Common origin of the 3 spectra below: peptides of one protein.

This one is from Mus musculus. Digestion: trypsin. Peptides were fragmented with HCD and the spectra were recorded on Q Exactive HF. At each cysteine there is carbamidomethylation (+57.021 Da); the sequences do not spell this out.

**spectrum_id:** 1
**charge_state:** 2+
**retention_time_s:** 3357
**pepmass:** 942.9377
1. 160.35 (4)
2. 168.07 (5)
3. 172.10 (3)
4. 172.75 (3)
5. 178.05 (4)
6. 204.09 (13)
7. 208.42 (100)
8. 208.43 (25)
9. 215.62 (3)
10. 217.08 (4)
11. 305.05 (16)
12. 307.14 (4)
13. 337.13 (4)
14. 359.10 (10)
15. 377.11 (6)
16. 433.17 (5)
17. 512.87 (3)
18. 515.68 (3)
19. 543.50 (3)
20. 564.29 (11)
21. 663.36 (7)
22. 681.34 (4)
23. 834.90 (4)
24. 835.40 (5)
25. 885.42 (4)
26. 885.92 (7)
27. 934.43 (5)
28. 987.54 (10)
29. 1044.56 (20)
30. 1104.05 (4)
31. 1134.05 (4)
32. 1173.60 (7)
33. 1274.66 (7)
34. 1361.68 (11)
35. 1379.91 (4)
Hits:
#1 DTCFSTEGPNLVTRCK - 99%
Peak identities: [(307.14, "y2"), (564.29, "y4"), (663.36, "y5"), (987.54, "y8"), (1044.56, "y9"), (1173.60, "y10"), (1274.66, "y11"), (1361.68, "y12"), (681.34, "y12^2"), (834.90, "y14^2"), (885.42, "y15^2"), (217.08, "b2"), (377.11, "b3"), (359.10, "b3-H2O"), (934.43, "p-NH3^2"), (835.40, "y14^2+i"), (885.92, "y15^2+i")]

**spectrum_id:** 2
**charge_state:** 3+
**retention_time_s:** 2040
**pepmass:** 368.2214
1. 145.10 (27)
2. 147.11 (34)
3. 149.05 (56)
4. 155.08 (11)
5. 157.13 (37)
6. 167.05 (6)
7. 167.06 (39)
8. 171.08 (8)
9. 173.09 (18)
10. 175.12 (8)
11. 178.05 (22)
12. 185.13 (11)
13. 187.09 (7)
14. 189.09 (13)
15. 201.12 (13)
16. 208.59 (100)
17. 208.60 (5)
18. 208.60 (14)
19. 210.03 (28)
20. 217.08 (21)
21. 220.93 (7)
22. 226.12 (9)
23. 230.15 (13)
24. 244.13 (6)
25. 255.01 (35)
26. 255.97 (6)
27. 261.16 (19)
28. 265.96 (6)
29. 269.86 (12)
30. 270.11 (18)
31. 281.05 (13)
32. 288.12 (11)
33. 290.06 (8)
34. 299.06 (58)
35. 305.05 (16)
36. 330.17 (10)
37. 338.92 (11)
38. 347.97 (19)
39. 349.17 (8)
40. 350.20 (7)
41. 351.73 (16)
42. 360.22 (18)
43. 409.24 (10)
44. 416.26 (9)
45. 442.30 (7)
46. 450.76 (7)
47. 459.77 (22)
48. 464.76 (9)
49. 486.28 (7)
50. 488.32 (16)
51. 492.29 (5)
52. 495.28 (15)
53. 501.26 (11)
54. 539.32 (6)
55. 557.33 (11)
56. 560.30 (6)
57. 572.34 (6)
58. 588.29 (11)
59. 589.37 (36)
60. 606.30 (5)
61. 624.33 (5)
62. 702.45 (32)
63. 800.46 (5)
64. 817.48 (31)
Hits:
#1 LATDLTKVNK - 99%
Peak identities: [(147.11, "y1"), (261.16, "y2"), (360.22, "y3"), (488.32, "y4"), (589.37, "y5"), (702.45, "y6"), (351.73, "y6^2"), (817.48, "y7"), (409.24, "y7^2"), (459.77, "y8^2"), (495.28, "y9^2"), (185.13, "b2"), (244.13, "y2-NH3"), (572.34, "y5-NH3"), (800.46, "y7-NH3"), (450.76, "y8-H2O^2"), (486.28, "y9-H2O^2"), (157.13, "a2"), (270.11, "int(ATD-H2O)"), (288.12, "int(ATD)"), (330.17, "int(TDL)"), (442.30, "int(LTKV)")]

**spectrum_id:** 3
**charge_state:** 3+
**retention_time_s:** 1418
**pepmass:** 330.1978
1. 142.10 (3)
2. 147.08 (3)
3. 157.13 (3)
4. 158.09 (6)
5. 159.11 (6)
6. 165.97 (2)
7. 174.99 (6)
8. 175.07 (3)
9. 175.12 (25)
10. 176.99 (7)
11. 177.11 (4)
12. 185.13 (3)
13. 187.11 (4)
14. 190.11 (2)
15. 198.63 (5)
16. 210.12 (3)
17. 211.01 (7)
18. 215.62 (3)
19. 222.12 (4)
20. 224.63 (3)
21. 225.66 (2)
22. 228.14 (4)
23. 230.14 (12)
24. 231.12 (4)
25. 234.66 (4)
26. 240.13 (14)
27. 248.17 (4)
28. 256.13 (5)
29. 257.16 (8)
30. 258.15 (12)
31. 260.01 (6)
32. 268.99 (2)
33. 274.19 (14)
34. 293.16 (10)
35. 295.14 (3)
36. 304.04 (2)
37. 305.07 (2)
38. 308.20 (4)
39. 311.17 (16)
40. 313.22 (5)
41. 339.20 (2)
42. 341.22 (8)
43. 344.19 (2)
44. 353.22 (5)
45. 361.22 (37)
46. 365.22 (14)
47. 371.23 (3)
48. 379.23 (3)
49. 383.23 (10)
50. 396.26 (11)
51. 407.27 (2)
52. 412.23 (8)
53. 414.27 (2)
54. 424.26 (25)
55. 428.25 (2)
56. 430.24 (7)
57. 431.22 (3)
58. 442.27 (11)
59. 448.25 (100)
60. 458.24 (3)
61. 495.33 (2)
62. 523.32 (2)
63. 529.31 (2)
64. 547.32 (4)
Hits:
#1 EKALVSSVR - 99%
Peak identities: [(175.12, "y1"), (274.19, "y2"), (361.22, "y3"), (448.25, "y4"), (224.63, "y4^2"), (547.32, "y5"), (258.15, "b2"), (442.27, "b4"), (158.09, "y1-NH3"), (257.16, "y2-NH3"), (344.19, "y3-NH3"), (430.24, "y4-H2O"), (431.22, "y4-NH3"), (215.62, "y4-H2O^2"), (529.31, "y5-H2O"), (240.13, "b2-H2O"), (311.17, "b3-H2O"), (424.26, "b4-H2O"), (523.32, "b5-H2O"), (414.27, "a4"), (147.08, "int(SS-CO)"), (157.13, "int(AL-CO)"), (159.11, "int(VS-CO)"), (175.07, "int(SS)"), (185.13, "int(AL)"), (187.11, "int(VS)"), (313.22, "int(KAL)"), (371.23, "int(ALVS)")]

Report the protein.
Albumin (Alb, P07724).

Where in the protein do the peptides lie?
EKALVSSVR (211-219), LATDLTKVNK (258-267), DTCFSTEGPNLVTRCK (589-604).

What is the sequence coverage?
They cover 35 of 608 residues (6%).